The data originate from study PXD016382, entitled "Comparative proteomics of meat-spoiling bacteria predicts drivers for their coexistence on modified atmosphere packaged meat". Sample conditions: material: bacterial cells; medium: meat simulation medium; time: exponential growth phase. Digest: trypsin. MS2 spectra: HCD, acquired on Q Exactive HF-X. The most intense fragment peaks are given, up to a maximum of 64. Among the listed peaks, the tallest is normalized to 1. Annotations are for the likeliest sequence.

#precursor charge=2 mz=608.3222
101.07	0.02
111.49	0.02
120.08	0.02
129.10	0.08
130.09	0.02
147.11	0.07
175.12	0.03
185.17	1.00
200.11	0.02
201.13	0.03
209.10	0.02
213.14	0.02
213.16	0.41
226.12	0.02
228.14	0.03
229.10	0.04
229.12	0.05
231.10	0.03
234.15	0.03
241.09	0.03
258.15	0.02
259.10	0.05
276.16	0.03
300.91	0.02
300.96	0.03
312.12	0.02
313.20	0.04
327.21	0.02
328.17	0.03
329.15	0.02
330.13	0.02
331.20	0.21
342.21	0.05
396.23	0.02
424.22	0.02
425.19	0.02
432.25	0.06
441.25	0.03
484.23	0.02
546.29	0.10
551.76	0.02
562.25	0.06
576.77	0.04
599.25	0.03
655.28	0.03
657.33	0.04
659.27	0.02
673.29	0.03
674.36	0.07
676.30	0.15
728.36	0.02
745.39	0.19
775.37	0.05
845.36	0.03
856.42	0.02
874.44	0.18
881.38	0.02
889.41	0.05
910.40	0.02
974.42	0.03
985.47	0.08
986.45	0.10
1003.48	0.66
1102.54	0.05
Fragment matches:
* 147.11 = y1 +K
* 234.15 = y2 +S
* 331.20 = y3 +P
* 432.25 = y4 +T
* 546.29 = y5 +N
* 674.36 = y6 +Q
* 745.39 = y7 +A
* 874.44 = y8 +E
* 1003.48 = y9 +E
* 213.16 = b2 +LV
* 342.21 = b3 +E
* 129.10 = y1-H2O
* 130.09 = y1-NH3
* 657.33 = y6-NH3
* 985.47 = y9-H2O
* 986.45 = y9-NH3
* 185.17 = a2
* 200.11 = AQ internal
* 201.13 = VE-CO internal
* 229.12 = VE internal
* 231.10 = EE-CO internal
* 241.09 = EE-H2O internal
* 259.10 = EE internal
* 312.12 = EEA-H2O internal
* 329.15 = EAQ internal
* 330.13 = EEA internal
* 101.07 = immonium Q
Candidates, best first:
* LVEEAQNTPSK (confidence 99%)
Mods: none
Elemental formula: C51H86N14O20
Precursor mass error: +12.8 ppm
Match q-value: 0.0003
Protein match: Heavy metal translocating P-type ATPase (RAK27_01785, A0AAW9K223)
Residues: 216-226
Neutral mass: 1214.630 Da
Residues whose order the peaks leave open: L1-V2
Further peaks fit a co-eluting peptide: VLNNVNGNDEK (2+, m/z 608.31): y2 276.16, b3 327.21, b4 441.25, y5 562.25, y6 676.30, y7 775.37, y8 889.41